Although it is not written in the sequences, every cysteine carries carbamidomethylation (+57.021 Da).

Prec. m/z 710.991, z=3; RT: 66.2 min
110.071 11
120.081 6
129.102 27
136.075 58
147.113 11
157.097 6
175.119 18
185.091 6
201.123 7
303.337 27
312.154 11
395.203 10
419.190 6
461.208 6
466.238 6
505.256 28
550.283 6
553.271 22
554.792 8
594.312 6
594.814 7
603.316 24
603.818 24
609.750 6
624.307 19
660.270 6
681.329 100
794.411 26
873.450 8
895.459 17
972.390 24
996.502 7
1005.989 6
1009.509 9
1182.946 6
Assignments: y1 +R (175.119), y3 +GY (395.203), y4 +A (466.238), y5 +S (553.271), y6 +A (624.307), y7 +G (681.329), y8 +L (794.411), y9 +T (895.459), y10 +T (996.502), b3 +VPD (312.154), b10 (972.390), imm Y (136.075)
Top candidate: VPDNESGTDGYTTLGASAGYR, probability 0.99
Chemical formula: C89H135N25O36 | Monoisotopic mass: 2129.9502 Da | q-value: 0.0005 | Order taken from the database: V1-D3, N4-G10, G19-Y20

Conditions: Digestion protease: trypsin. Data acquired on Q Exactive HF.